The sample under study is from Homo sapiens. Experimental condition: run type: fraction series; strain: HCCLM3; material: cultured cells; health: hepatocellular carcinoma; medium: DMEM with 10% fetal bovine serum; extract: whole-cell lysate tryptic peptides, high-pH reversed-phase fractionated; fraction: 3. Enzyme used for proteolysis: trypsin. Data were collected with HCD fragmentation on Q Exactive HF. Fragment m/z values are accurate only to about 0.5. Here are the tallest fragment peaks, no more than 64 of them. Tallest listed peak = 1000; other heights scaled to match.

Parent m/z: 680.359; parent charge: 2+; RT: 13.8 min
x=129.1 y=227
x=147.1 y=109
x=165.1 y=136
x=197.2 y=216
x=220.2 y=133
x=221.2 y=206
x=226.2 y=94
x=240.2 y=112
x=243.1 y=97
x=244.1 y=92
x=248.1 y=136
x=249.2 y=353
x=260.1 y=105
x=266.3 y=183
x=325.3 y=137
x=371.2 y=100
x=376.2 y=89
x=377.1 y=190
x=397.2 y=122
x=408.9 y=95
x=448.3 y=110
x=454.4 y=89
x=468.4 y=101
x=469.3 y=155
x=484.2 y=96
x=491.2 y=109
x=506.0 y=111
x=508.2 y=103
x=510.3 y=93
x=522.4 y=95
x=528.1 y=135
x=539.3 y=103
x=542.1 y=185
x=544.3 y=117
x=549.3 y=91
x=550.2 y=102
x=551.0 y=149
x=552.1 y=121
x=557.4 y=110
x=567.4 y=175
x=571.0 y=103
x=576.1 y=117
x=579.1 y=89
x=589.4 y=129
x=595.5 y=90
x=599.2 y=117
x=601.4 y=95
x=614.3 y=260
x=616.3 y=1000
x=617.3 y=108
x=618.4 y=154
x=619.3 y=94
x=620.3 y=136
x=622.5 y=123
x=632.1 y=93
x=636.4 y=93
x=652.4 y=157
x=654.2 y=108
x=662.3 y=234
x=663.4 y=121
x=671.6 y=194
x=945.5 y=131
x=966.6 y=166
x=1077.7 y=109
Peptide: QHQAQLQEHIK
Conf.: 0.99
Close rivals: none in contention
Modifications: none | Molecular formula: C58H94N20O18 | Calculated monoisotopic mass: 1358.7055 Da | Matched intensity: 36% | Cleavages seen: 7 of 10 | From protein: Histone deacetylase 9 (HDAC9, Q9UKV0) | Protein positions: 78-88 | Taxon: Homo sapiens | Measured neutral mass: 1358.703 Da | Order taken from the database: A4-L6, Q7-E8
Assignments:
m/z 147.1: y1
m/z 260.1: y2
m/z 397.2: y3
m/z 654.2: y5
m/z 966.6: y8
m/z 616.3: y10++
m/z 266.3: b2
m/z 129.1: y1-H2O
m/z 243.1: y2-NH3
m/z 248.1: b2-H2O
m/z 249.2: b2-NH3
m/z 376.2: b3-H2O
m/z 377.1: b3-NH3
m/z 945.5: b8-H2O
m/z 448.3: b4-NH3 or y7++
m/z 671.6: precursor-H2O++